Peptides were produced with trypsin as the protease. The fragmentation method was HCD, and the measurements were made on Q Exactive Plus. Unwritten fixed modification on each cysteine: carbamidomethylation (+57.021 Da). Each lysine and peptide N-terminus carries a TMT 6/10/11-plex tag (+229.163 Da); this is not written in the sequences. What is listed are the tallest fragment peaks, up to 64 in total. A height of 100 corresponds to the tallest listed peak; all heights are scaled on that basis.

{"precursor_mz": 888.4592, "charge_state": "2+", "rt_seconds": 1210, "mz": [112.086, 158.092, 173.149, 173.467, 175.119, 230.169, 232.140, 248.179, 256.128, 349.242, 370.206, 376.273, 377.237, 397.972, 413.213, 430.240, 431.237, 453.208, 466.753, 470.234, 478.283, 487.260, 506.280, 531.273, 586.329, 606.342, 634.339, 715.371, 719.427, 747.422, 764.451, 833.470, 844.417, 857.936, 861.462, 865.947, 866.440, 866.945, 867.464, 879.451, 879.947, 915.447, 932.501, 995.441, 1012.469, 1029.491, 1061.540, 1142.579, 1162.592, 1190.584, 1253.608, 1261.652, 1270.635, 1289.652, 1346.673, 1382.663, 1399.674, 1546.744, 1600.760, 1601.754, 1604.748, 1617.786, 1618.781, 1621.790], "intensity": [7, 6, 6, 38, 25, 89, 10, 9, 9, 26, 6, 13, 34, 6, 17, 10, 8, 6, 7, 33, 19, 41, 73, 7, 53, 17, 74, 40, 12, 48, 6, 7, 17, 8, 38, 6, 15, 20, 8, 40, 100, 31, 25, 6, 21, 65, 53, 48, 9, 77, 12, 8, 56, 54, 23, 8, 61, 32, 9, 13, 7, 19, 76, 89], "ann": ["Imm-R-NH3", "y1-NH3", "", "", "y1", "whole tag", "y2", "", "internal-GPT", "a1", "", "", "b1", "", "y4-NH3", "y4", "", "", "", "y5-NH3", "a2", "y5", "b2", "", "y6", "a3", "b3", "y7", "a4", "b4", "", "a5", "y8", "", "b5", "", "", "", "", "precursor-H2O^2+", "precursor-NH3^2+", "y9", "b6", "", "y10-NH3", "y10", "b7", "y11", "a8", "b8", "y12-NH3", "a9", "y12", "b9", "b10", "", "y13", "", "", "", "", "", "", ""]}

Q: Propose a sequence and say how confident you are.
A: FEQINAEEVGPTGR
Estimated probability: 0.99
Also possible: nothing close

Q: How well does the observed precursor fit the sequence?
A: With a calculated m/z of 888.4599, the error comes to -0.8 ppm.

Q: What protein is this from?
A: 37S ribosomal protein S35, mitochondrial (CTHT_0011390, G0S0V6, Chaetomium thermophilum), residues 319 to 332.

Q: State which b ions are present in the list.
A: b1, b2, b3, b4, b5, b6, b7, b8, b9 and b10.

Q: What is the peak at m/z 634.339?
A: Peak at m/z 634.339, assigned b3: the first 3 residues (FEQ), charge 1+.